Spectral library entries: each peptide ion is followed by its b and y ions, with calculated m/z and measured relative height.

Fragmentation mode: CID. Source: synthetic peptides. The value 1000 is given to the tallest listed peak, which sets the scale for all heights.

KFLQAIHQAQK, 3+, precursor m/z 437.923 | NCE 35
<peaks>
147.1128=30 <y(1)>
259.1603=30 <b(4)²⁺>
276.1707=10 <b(2)>
306.1666=90 <y(5)²⁺>
346.2085=40 <y(3)>
362.7086=20 <y(6)²⁺>
389.2547=20 <b(3)>
398.2272=10 <y(7)²⁺>
419.7503=100 <b(7)²⁺>
462.2565=50 <y(8)²⁺>
474.2671=80 <y(4)>
483.7796=30 <b(8)²⁺>
519.2982=330 <b(9)²⁺>
583.3275=160 <b(10)²⁺>
588.3504=50 <b(5)>
592.3328=1000 <y(10)²⁺>
611.3260=140 <y(5)>
701.4344=40 <b(6)>
724.4100=20 <y(6)>
795.4471=40 <y(7)>
838.4934=10 <b(7)>
923.5057=10 <y(8)>
1037.5891=10 <b(9)>
</peaks>

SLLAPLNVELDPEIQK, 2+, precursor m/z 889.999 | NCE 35
<peaks>
275.1714=14 <y(2)>
314.2074=85 <b(3)>
385.2445=99 <b(4)>
388.2554=42 <y(3)>
482.2973=70 <b(5)>
517.2980=42 <y(4)>
535.7900=14 <y(9)²⁺>
592.8115=14 <y(10)²⁺>
595.3813=42 <b(6)>
614.3508=451 <y(5)>
649.3535=28 <y(11)²⁺>
697.8799=803 <y(12)²⁺>
709.4243=70 <b(7)>
729.3777=282 <y(6)>
733.3985=563 <y(13)²⁺>
789.9405=394 <y(14)²⁺>
808.4927=465 <b(8)>
842.4618=183 <y(7)>
846.4825=56 <y(15)²⁺>
937.5353=113 <b(9)>
971.5044=423 <y(8)>
1050.6194=183 <b(10)>
1070.5729=113 <y(9)>
1165.6464=324 <b(11)>
1184.6157=141 <y(10)>
1262.6991=56 <b(12)>
1297.6998=42 <y(11)>
1391.7417=56 <b(13)>
1394.7526=1000 <y(12)>
1465.7897=155 <y(13)>
1504.8257=85 <b(14)>
1632.8843=85 <b(15)>
</peaks>

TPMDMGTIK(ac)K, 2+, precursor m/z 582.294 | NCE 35
<peaks>
199.1077=50 <b(2)>
317.2183=140 <y(2)>
330.1482=40 <b(3)>
360.2097=10 <y(6)²⁺>
430.3024=70 <y(3)>
445.1751=220 <b(4)>
483.2434=160 <y(8)²⁺>
509.2408=20 <b(9)²⁺>
531.3501=1000 <y(4)>
576.2156=30 <b(5)>
588.3715=190 <y(5)>
633.2371=20 <b(6)>
719.4120=400 <y(6)>
734.2848=30 <b(7)>
834.4390=450 <y(7)>
847.3688=50 <b(8)>
965.4794=380 <y(8)>
1017.4744=90 <b(9)>
1062.5322=30 <y(9)>
</peaks>

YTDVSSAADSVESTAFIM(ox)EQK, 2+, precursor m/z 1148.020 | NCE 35
<peaks>
380.1452=40 <b(3)>
404.2140=50 <y(3)>
479.2137=50 <b(4)>
551.2494=490 <y(4)>
566.2457=60 <b(5)>
600.2843=80 <y(10)²⁺>
653.2777=40 <b(6)>
664.3334=330 <y(5)>
724.3148=110 <b(7)>
750.8480=30 <y(13)²⁺>
795.3519=130 <b(8)>
811.4019=730 <y(6)>
821.8851=10 <y(15)²⁺>
865.4011=20 <y(16)²⁺>
882.4390=550 <y(7)>
908.9171=20 <y(17)²⁺>
910.3788=200 <b(9)>
958.4513=30 <y(18)²⁺>
983.4866=360 <y(8)>
997.4109=120 <b(10)>
1015.9648=30 <y(19)²⁺>
1066.4886=30 <y(20)²⁺>
1070.5187=790 <y(9)>
1096.4794=200 <b(11)>
1199.5613=1000 <y(10)>
1225.5219=160 <b(12)>
1298.6296=270 <y(11)>
1312.5540=80 <b(13)>
1385.6617=480 <y(12)>
1413.6016=70 <b(14)>
1484.6387=120 <b(15)>
1500.6886=480 <y(13)>
1571.7257=440 <y(14)>
1631.7072=90 <b(16)>
1642.7629=150 <y(15)>
1729.7949=170 <y(16)>
1744.7913=150 <b(17)>
1816.8269=160 <y(17)>
1891.8267=50 <b(18)>
</peaks>

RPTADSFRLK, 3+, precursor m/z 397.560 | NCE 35
<peaks>
147.1128=30 <y(1)>
254.1611=60 <b(2)>
260.1969=20 <y(2)>
271.1401=20 <b(5)²⁺>
282.1868=30 <y(4)²⁺>
314.6561=20 <b(6)²⁺>
325.7029=1000 <y(5)²⁺>
355.2088=40 <b(3)>
383.2163=90 <y(6)²⁺>
388.1903=20 <b(7)²⁺>
416.2980=60 <y(3)>
426.2459=80 <b(4)>
466.2408=180 <b(8)²⁺>
469.2587=30 <y(8)²⁺>
517.7851=60 <y(9)²⁺>
522.7829=210 <b(9)²⁺>
541.2729=460 <b(5)>
563.3664=70 <y(4)>
628.3049=30 <b(6)>
650.3984=60 <y(5)>
765.4254=20 <y(6)>
</peaks>

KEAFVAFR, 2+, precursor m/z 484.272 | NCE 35
<peaks>
175.1190=30 <y(1)>
246.6501=40 <y(4)²⁺>
258.1448=50 <b(2)>
322.1874=40 <y(2)>
329.1819=30 <b(3)>
355.7029=50 <y(6)²⁺>
393.2245=150 <y(3)>
476.2504=1000 <b(4)>
492.2929=150 <y(4)>
575.3188=50 <b(5)>
639.3613=200 <y(5)>
646.3559=20 <b(6)>
710.3984=610 <y(6)>
793.4243=30 <b(7)>
839.4410=750 <y(7)>
</peaks>

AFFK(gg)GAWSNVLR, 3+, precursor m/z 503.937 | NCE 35
<peaks>
175.1190=30 <y(1)>
219.1128=150 <b(2)>
288.2030=110 <y(2)>
294.6768=40 <y(5)²⁺>
304.6632=10 <b(4)²⁺>
366.1812=50 <b(3)>
368.6925=30 <b(6)²⁺>
387.2714=200 <y(3)>
423.2350=20 <y(7)²⁺>
451.7458=130 <y(8)²⁺>
461.7321=120 <b(7)²⁺>
562.2696=30 <b(9)²⁺>
572.8147=180 <y(9)²⁺>
588.3464=200 <y(5)>
608.3191=90 <b(4)>
611.8038=80 <b(10)²⁺>
646.3489=1000 <y(10)²⁺>
665.3406=30 <b(5)>
668.3458=20 <b(11)²⁺>
719.8831=40 <y(11)²⁺>
736.3777=80 <b(6)>
774.4257=50 <y(6)>
902.4843=20 <y(8)>
922.4570=20 <b(7)>
</peaks>

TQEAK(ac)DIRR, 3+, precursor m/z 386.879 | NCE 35
<peaks>
175.1190=20 <y(1)>
222.6557=190 <y(3)²⁺>
230.1135=120 <b(2)>
359.1561=20 <b(3)>
365.2219=10 <y(5)²⁺>
400.7405=100 <y(6)²⁺>
465.2618=1000 <y(7)²⁺>
492.7591=10 <b(8)²⁺>
529.2911=80 <y(8)²⁺>
715.3257=30 <b(6)>
</peaks>

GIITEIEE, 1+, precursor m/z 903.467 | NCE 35
<peaks>
385.2445=30 <b(4)>
390.1871=30 <y(3)>
514.2871=340 <b(5)>
519.2297=40 <y(4)>
620.2773=170 <y(5)>
627.3712=850 <b(6)>
733.3615=120 <y(6)>
756.4138=1000 <b(7)>
846.4455=120 <y(7)>
</peaks>

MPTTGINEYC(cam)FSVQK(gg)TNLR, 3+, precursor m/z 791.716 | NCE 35
<peaks>
229.1005=30 <b(2)>
288.2030=90 <y(2)>
330.1482=90 <b(3)>
373.2194=90 <y(5)²⁺>
402.2459=170 <y(3)>
431.1959=60 <b(4)>
437.2487=110 <y(6)²⁺>
486.7829=150 <y(7)²⁺>
488.2173=50 <b(5)>
503.2936=640 <y(4)>
530.2989=150 <y(8)²⁺>
601.3014=210 <b(6)>
603.8331=150 <y(9)²⁺>
683.8484=230 <y(10)²⁺>
715.3444=310 <b(7)>
745.4315=640 <y(5)>
765.3801=900 <y(11)²⁺>
829.9014=70 <y(12)²⁺>
844.3869=240 <b(8)>
873.4901=1000 <y(6)>
886.9229=280 <y(13)²⁺>
935.9268=110 <b(15)²⁺>
943.4649=230 <y(14)²⁺>
971.9756=290 <y(15)²⁺>
972.5585=740 <y(7)>
986.4506=120 <b(16)²⁺>
1007.4503=230 <b(9)>
1022.4995=360 <y(16)²⁺>
1043.4720=110 <b(17)²⁺>
1059.5906=310 <y(8)>
1073.0233=650 <y(17)²⁺>
1100.0140=90 <b(18)²⁺>
1121.5497=580 <y(18)²⁺>
1167.4810=180 <b(10)>
1206.6589=130 <y(9)>
1314.5493=70 <b(11)>
1366.6896=110 <y(10)>
1401.5813=60 <b(12)>
1500.6498=50 <b(13)>
1529.7529=30 <y(11)>
1628.7084=10 <b(14)>
1772.8385=10 <y(13)>
</peaks>

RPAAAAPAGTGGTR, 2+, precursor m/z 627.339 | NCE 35
<peaks>
254.1611=10 <b(2)>
382.2141=20 <b(9)²⁺>
467.2725=30 <b(5)>
538.3096=90 <b(6)>
540.2833=20 <b(13)²⁺>
548.2787=20 <y(6)>
549.2885=20 <y(13)²⁺>
619.3158=1000 <y(7)>
706.3995=40 <b(8)>
716.3686=90 <y(8)>
763.4210=30 <b(9)>
787.4057=40 <y(9)>
858.4428=30 <y(10)>
864.4686=40 <b(10)>
921.4901=30 <b(11)>
929.4799=40 <y(11)>
978.5115=20 <b(12)>
1000.5170=40 <y(12)>
1079.5592=60 <b(13)>
1097.5698=210 <y(13)>
</peaks>

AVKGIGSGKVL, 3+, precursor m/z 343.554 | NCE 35
<peaks>
171.1128=118 <b(2)>
252.1630=118 <y(5)²⁺>
280.6738=118 <y(6)²⁺>
337.2158=1000 <y(7)²⁺>
416.2867=118 <y(4)>
429.7740=529 <y(9)²⁺>
449.2794=59 <b(10)²⁺>
469.3133=118 <b(5)>
479.3082=118 <y(10)²⁺>
</peaks>

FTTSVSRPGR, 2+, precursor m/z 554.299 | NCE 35
<peaks>
175.1190=170 <y(1)>
232.1404=40 <y(2)>
249.1234=140 <b(2)>
286.6668=90 <y(5)²⁺>
329.1932=930 <y(3)>
336.2010=60 <y(6)²⁺>
350.1711=30 <b(3)>
379.7170=220 <y(7)²⁺>
390.2060=100 <b(7)²⁺>
430.2408=440 <y(8)²⁺>
437.2031=80 <b(4)>
438.7323=50 <b(8)²⁺>
467.2431=70 <b(9)²⁺>
480.7647=430 <y(9)²⁺>
485.2943=160 <y(4)>
536.2715=1000 <b(5)>
572.3263=410 <y(5)>
671.3947=160 <y(6)>
758.4268=170 <y(7)>
779.4046=650 <b(7)>
859.4744=200 <y(8)>
876.4574=20 <b(8)>
933.4789=200 <b(9)>
960.5221=20 <y(9)>
</peaks>

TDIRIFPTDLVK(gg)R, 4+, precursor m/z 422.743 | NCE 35
<peaks>
172.7799=20 <y(3)³⁺>
175.1190=60 <y(1)>
209.1321=30 <y(2)²⁺>
217.0819=170 <b(2)>
243.6372=30 <b(4)²⁺>
258.6663=90 <y(3)²⁺>
300.1792=40 <b(5)²⁺>
315.2083=490 <y(4)²⁺>
330.1660=20 <b(3)>
363.8732=20 <y(8)³⁺>
372.7218=30 <y(5)²⁺>
373.7134=300 <b(6)²⁺>
401.5679=40 <y(9)³⁺>
417.2568=530 <y(2)>
453.6016=110 <y(10)³⁺>
471.7720=1000 <y(7)²⁺>
472.7636=590 <b(8)²⁺>
486.2671=290 <b(4)>
491.2963=1000 <y(11)³⁺>
505.2840=20 <b(12)³⁺>
516.3253=280 <y(3)>
530.2771=830 <b(9)²⁺>
545.3062=60 <y(8)²⁺>
586.8192=250 <b(10)²⁺>
599.3511=90 <b(5)>
601.8482=20 <y(9)²⁺>
629.4093=50 <y(4)>
636.3533=20 <b(11)²⁺>
744.4363=40 <y(5)>
746.4196=170 <b(6)>
843.4723=40 <b(7)>
845.4839=20 <y(6)>
1059.5470=50 <b(9)>
</peaks>